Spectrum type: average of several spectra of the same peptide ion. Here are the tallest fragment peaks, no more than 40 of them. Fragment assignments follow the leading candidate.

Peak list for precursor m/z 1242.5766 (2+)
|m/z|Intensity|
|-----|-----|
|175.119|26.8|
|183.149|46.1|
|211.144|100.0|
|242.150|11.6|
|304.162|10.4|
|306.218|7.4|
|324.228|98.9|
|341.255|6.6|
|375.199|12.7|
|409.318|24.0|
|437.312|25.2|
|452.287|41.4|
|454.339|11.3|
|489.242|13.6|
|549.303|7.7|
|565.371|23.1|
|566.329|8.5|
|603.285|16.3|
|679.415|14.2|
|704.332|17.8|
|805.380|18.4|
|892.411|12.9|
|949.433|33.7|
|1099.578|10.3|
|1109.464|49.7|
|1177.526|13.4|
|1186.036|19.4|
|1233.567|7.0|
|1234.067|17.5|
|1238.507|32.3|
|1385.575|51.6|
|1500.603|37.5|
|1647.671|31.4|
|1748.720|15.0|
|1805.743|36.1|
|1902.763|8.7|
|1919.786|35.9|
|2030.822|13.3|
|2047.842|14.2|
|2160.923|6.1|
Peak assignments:
* 175.119 = y1 +R
* 304.162 = y2 +E
* 375.199 = y3 +A
* 489.242 = y4 +N
* 603.285 = y5 +N
* 704.332 = y6 +T
* 805.380 = y7 +T
* 892.411 = y8 +S
* 949.433 = y9 +G
* 1109.464 = y10 +C(cam)
* 1238.507 = y11 +E
* 1385.575 = y12 +F
* 1500.603 = y13 +D
* 1647.671 = y14 +F
* 1748.720 = y15 +T
* 1805.743 = y16 +G
* 1919.786 = y17 +N
* 2047.842 = y18 +Q
* 2160.923 = y19 +L
* 1186.036 = y21^2+ +PL
* 211.144 = b2 +IP
* 324.228 = b3 +L
* 437.312 = b4 +L
* 565.371 = b5 +Q
* 679.415 = b6 +N
* 1099.578 = b10
* 1902.763 = y17-17
* 2030.822 = y18-17
* 1177.526 = y21-17^2+
* 306.218 = b3-18
* 183.149 = a2
* 409.318 = a4
* 1233.567 = prec-18^2+
* 1234.067 = prec-17^2+
* 242.150 = internal LQ
* 452.287 = internal PLLQ
* 566.329 = internal PLLQN
ID: IPLLQNGTFDFEC(cam)GSTTNNAER
Match probability: 99%
Modifications: carbamidomethylation on C13
Molecular formula: C105H162N30O38S
Backbone bonds with an ion: 21 of 21

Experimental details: The sample was taken from Escherichia coli. Spectra were acquired by HCD fragmentation.